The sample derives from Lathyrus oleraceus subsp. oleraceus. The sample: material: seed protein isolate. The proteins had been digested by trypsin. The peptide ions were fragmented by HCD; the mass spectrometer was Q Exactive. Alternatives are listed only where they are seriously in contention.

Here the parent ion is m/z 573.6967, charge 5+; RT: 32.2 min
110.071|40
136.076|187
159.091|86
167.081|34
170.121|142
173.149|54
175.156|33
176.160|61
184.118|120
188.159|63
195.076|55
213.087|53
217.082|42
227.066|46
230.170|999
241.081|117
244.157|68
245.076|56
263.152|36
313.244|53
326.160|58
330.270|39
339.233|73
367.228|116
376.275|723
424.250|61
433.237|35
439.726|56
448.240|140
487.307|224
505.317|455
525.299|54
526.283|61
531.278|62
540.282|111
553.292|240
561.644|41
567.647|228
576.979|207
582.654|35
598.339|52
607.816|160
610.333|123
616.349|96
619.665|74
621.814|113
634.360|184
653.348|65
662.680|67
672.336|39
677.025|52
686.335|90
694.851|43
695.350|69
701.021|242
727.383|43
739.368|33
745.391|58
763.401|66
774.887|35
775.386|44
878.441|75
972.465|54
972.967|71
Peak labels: 230.170 whole tag | 376.275 y1 | 505.317 y2 | 701.021 b13^3+ | 553.292 b3 | 487.307 y2-H2O | 576.979 b10^3+ | 136.076 imm. Y | 634.360 y3 | 448.240 b5^2+ | 184.118 b1^2+ | 367.228 b1 | 621.814 b8^2+ | 540.282 b7^2+ | 616.349 y3-H2O | 686.335 b9^2+ | 159.091 imm. W | 619.665 b11^3+ | 339.233 a1 | 244.157 y2-H2O^2+ | 662.680 b12^3+ | 763.401 y4 | 531.278 b7-H2O^2+ | 424.250 b2 | 745.391 y4-H2O | 245.076 internal ED | 525.299 a3 | 227.066 internal ED-H2O | 217.082 internal ED-CO | 110.071 imm. H | 739.368 b4
Ranked matches:
1. (tmt)-HGEWRPSYEK(tmt)QEDEEEK(tmt) at M+1 (tentative, 55%)
2. (tmt)-HGEWRPSYEK(tmt)EEDEEEK(tmt) (speculative, 35%)
Another sequence also explains some of the peaks.